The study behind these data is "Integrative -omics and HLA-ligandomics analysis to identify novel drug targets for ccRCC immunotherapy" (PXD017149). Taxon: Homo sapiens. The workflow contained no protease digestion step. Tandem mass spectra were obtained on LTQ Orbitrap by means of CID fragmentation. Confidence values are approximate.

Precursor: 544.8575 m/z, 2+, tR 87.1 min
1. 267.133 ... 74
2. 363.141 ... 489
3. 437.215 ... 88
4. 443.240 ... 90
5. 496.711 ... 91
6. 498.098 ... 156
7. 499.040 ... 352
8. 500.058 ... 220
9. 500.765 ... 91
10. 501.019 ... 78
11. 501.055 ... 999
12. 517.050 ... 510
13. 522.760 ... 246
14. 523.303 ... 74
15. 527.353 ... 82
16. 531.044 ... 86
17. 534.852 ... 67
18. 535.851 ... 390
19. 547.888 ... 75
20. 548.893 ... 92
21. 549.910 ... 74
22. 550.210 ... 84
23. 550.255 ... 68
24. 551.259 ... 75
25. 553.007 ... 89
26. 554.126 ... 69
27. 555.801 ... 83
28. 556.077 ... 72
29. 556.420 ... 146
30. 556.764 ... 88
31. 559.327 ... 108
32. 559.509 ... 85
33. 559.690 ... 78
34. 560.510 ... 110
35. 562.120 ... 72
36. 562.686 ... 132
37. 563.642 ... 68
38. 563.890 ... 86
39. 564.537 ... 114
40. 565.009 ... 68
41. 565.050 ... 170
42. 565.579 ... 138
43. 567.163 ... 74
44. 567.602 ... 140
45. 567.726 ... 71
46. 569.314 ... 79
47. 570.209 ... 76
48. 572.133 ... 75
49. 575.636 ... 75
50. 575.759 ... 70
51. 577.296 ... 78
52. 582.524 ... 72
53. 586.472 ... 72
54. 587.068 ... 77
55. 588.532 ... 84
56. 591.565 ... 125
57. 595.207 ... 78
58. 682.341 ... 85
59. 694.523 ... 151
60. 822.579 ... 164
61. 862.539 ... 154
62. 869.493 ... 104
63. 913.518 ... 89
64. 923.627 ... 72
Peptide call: LLIKLLQTF (confidence 90%)
Calculated mass: 1087.7005 Da | Bond coverage: 4 of 8 | From protein: DNA-dependent protein kinase catalytic subunit (PRKDC, P78527) | Position in protein: 130-138 | Protein's organism: Homo sapiens | Order not shown by the fragments: I3-L6
Fragment ions: y2 267.133, p-H2O^2 535.851, b6 694.523, b7 822.579, y7 862.539, b8 923.627